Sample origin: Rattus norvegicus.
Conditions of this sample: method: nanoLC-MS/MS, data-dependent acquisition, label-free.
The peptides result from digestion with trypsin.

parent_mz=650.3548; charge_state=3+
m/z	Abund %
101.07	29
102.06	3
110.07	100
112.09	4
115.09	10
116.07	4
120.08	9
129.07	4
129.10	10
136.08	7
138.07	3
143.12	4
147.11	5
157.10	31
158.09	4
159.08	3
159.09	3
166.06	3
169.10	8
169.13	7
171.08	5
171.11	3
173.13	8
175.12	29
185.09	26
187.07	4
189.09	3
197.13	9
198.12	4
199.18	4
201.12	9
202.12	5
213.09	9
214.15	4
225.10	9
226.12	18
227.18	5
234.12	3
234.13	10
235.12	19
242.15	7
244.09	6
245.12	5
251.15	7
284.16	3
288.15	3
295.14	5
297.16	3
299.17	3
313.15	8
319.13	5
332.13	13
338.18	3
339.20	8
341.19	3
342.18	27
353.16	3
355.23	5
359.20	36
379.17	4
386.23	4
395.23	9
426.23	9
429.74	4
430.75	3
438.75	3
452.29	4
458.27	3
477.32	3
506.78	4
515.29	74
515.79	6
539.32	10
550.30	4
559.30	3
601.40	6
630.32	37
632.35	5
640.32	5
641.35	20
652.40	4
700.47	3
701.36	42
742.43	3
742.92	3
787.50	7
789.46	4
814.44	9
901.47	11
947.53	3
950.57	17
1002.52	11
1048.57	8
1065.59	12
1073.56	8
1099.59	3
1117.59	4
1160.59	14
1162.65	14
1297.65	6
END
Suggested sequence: SPQLLIHSATSLADGVPSR
Confidence in the match: 0.99
Calculated monoisotopic mass: 1948.0378 Da
Intensity explained: 74%
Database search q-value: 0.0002
Organism: Rattus norvegicus
Neutral mass: 1948.043 Da
Peak assignments:
| m/z | ion |
|---|---|
| 101.07 | Imm-Q |
| 110.07 | Imm-H |
| 112.09 | Imm-R-NH3 |
| 157.10 | a2 |
| 158.09 | y1-NH3 |
| 159.08 | int SA |
| 169.13 | int VP-CO |
| 171.08 | int TS-H2O |
| 173.13 | int SL-CO |
| 175.12 | y1 |
| 185.09 | b2 |
| 187.07 | int AD |
| 189.09 | int TS |
| 197.13 | int VP |
| 198.12 | int PQ-CO |
| 199.18 | int LL-CO |
| 201.12 | int SL |
| 214.15 | int QL-CO |
| 225.10 | int HS |
| 226.12 | int PQ |
| 227.18 | int LL |
| 242.15 | int QL |
| 244.09 | int ADG |
| 245.12 | y2-NH3 |
| 251.15 | int IH |
| 284.16 | int VPS |
| 295.14 | b3-H2O |
| 313.15 | b3 |
| 338.18 | int IHS |
| 339.20 | int PQL |
| 341.19 | y3-H2O |
| 342.18 | y3-NH3 |
| 355.23 | int QLL |
| 359.20 | y3 |
| 386.23 | b7-H2O 2+ |
| 395.23 | b7 2+ |
| 426.23 | b4 |
| 429.74 | b8-H2O 2+ |
| 438.75 | b8 2+ |
| 452.29 | int PQLL |
| 458.27 | y4 |
| 477.32 | int LLIH |
| 515.29 | y5 |
| 515.79 | b10-H2O 2+ |
| 539.32 | b5 |
| 559.30 | b11-H2O 2+ |
| 630.32 | y6 |
| 640.32 | y13-H2O 2+ |
| 652.40 | b6 |
| 701.36 | y7 |
| 789.46 | b7 |
| 814.44 | y8 |
| 901.47 | y9 |
| 947.53 | b9 |
| 1002.52 | y10 |
| 1048.57 | b10 |
| 1073.56 | y11 |
| 1117.59 | b11-H2O |
| 1160.59 | y12 |
| 1297.65 | y13 |